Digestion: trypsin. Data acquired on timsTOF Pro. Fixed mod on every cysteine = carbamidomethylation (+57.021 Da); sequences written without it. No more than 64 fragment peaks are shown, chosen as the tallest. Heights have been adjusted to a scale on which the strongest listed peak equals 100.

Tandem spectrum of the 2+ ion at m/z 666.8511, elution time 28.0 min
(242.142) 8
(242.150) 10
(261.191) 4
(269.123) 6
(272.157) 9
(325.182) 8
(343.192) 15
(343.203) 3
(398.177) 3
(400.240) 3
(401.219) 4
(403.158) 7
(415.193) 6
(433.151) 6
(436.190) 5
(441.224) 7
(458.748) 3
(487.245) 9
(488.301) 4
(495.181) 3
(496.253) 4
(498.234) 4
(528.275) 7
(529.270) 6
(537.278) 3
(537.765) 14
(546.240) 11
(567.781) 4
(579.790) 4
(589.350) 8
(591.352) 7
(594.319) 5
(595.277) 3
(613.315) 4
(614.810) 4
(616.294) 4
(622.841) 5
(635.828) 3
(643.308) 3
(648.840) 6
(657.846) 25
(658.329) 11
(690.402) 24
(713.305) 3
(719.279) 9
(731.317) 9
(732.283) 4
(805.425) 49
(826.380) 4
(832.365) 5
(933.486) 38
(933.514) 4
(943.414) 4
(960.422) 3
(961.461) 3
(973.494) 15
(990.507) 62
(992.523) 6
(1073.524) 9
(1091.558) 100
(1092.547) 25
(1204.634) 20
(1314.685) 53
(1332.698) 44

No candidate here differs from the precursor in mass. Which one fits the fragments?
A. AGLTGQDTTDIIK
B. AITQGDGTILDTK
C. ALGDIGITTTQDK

Answer A: AGLTGQDTTDIIK.

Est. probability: 0.99
Identified fragments:
488.301 → y4
589.350 → y5
690.402 → y6
805.425 → y7
933.486 → y8
990.507 → y9
1091.558 → y10
1204.634 → y11
242.150 → b3
343.203 → b4
528.275 → b6
643.308 → b7
960.422 → b10
1073.524 → b11
973.494 → y9-NH3
487.245 → y9-NH3++
537.278 → y10-H2O++
537.765 → y10-NH3++
594.319 → y11-NH3++
325.182 → b4-H2O
943.414 → b10-NH3
657.846 → p-H2O++
658.329 → p-NH3++
1332.698 → p
272.157 → int GLT